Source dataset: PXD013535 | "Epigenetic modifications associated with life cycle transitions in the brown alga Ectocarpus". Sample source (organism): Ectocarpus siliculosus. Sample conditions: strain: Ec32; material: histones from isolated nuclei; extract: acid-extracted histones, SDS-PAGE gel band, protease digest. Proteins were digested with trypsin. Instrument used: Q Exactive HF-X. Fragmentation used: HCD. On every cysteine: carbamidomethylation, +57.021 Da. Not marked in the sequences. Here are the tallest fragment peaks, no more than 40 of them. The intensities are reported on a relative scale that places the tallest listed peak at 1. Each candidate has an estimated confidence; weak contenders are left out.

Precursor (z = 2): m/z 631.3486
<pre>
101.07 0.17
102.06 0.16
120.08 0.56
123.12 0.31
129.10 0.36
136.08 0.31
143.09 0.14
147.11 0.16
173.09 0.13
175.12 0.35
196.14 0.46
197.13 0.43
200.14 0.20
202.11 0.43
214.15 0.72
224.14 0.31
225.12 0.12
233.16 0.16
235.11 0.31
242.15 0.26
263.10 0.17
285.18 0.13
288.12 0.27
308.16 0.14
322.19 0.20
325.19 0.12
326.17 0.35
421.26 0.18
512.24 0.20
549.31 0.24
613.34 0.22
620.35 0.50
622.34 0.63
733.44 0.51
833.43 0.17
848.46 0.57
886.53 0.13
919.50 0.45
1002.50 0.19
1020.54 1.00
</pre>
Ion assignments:
| m/z | ion |
|---|---|
| 175.12 | y1 +R |
| 322.19 | y2 +F |
| 421.26 | y3 +V |
| 549.31 | y4 +Q |
| 620.35 | y5 +A |
| 733.44 | y6 +L |
| 848.46 | y7 +D |
| 919.50 | y8 +A |
| 1020.54 | y9 +T |
| 242.15 | b2 +QL |
| 224.14 | b2-H2O |
| 225.12 | b2-NH3 |
| 325.19 | b3-H2O |
| 326.17 | b3-NH3 |
| 512.24 | b5-NH3 |
| 101.07 | a1 |
| 214.15 | a2 |
| 622.34 | precursor-H2O^2 |
| 173.09 | TA internal |
| 288.12 | TAD internal |
| 120.08 | imm. F |
Peptide call: QLTADLAQVFR (confidence 99%)
PTMs: none
Formula: C56H92N16O17
Calculated mass: 1260.6826 Da
Matched intensity: 63%
Bond coverage: 9 of 10
Taxon: Ectocarpus siliculosus
Order taken from the database: Q1-L2